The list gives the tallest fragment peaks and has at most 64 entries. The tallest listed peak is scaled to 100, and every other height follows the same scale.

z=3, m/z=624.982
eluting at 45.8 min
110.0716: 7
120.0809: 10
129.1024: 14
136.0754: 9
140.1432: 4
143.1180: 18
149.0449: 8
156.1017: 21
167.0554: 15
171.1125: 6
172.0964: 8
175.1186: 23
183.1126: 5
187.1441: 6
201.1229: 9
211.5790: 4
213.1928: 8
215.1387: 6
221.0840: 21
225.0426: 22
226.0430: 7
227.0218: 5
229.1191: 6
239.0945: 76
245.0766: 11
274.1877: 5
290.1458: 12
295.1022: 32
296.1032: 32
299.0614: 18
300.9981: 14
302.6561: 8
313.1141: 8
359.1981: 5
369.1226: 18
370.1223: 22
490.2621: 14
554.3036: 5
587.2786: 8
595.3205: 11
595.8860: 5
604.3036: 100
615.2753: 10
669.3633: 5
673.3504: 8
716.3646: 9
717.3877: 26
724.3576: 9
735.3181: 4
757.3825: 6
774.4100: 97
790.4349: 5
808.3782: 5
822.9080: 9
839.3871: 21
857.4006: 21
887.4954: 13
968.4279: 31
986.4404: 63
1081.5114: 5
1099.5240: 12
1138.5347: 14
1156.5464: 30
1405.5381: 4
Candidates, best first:
#1 EVDRLEDELGINK(lac)DR [90%]
Elemental formula: C77H129N23O31
Calculated mass: 1871.9225 Da
Share of listed intensity explained: 56%
Precursor neutral mass: 1871.924 Da
Order not fixed by the main ion series: E1-V2, D3-D7
Assignments:
110.0716: 7 ?
120.0809: 10 ?
129.1024: 14 ?
136.0754: 9 ?
140.1432: 4 ?
143.1180: 18 internal LG-CO
149.0449: 8 ?
156.1017: 21 ?
167.0554: 15 ?
171.1125: 6 internal LG
172.0964: 8 ?
175.1186: 23 y1+
183.1126: 5 ?
187.1441: 6 ?
201.1229: 9 a2+
211.5790: 4 ?
213.1928: 8 ?
215.1387: 6 ?
221.0840: 21 ?
225.0426: 22 ?
226.0430: 7 ?
227.0218: 5 ?
229.1191: 6 b2+
239.0945: 76 ?
245.0766: 11 internal ED
274.1877: 5 ?
290.1458: 12 y2+
295.1022: 32 ?
296.1032: 32 ?
299.0614: 18 ?
300.9981: 14 ?
302.6561: 8 y4++
313.1141: 8 ?
359.1981: 5 y5++
369.1226: 18 ?
370.1223: 22 ?
490.2621: 14 y3+
554.3036: 5 ?
587.2786: 8 y4-NH3+
595.3205: 11 b5-H2O+
595.8860: 5 ?
604.3036: 100 y4+
615.2753: 10 ?
669.3633: 5 ?
673.3504: 8 ?
716.3646: 9 ?
717.3877: 26 y5+
724.3576: 9 b6-H2O+
735.3181: 4 ?
757.3825: 6 y6-NH3+
774.4100: 97 y6+
790.4349: 5 ?
808.3782: 5 ?
822.9080: 9 y13++
839.3871: 21 b7-H2O+
857.4006: 21 b7+
887.4954: 13 y7+
968.4279: 31 b8-H2O+
986.4404: 63 b8+
1081.5114: 5 b9-H2O+
1099.5240: 12 b9+
1138.5347: 14 b10-H2O+
1156.5464: 30 b10+
1405.5381: 4 ?

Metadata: Organism(s): Frankliniella sp. BIOUG14947-G11. Whole thrips ground in liquid nitrogen, urea lysis, TCA precipitation, trypsin digestion, anti-L-lactyllysine antibody immunoaffinity enrichment; nanoLC reversed-phase C18, 60 min gradient, Orbitrap data-dependent MS/MS (HCD). Sample details: material: whole insect; extract: anti-lactyllysine immunoaffinity enrichment. Enzyme used for proteolysis: trypsin. Data were collected with HCD fragmentation on Q Exactive HF.